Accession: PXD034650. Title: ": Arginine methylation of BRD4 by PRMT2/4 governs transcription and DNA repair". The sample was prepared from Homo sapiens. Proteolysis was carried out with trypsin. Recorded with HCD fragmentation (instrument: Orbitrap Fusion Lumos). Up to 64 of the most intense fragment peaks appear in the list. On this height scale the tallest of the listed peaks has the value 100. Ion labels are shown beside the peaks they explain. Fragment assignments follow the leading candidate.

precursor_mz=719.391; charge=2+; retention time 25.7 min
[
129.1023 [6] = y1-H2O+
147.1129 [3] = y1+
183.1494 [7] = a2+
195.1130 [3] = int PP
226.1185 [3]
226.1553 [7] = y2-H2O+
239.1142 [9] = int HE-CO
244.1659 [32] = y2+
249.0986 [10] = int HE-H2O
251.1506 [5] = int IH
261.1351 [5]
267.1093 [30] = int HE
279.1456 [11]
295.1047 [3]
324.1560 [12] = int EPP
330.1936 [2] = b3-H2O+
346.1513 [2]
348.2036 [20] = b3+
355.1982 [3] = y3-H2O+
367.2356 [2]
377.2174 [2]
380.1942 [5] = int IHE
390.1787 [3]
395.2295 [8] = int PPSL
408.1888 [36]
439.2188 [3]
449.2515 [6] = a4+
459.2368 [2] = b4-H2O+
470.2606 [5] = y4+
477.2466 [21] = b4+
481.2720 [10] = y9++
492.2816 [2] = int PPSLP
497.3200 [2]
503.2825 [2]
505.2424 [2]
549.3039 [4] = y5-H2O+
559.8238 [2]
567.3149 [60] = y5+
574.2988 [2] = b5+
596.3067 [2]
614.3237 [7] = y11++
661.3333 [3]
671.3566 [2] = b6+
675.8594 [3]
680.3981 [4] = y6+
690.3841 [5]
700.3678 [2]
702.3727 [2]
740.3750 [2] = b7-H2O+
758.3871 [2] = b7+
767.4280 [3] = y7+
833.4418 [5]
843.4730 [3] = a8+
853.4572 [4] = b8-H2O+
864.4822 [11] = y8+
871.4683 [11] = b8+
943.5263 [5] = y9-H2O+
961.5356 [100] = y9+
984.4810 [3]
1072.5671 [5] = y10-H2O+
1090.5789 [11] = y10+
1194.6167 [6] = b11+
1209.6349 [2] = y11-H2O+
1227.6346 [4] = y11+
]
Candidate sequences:
- PIHEPPSLPPEPK | confident
Modified residues: none | Chemical formula: C67H104N16O19 | Intensity explained: 82% | Backbone bonds with an ion: 10 of 12 | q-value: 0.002 | Taxon: Homo sapiens | Observed mass: 1436.767 Da | Order taken from the database: P1-I2, P10-E11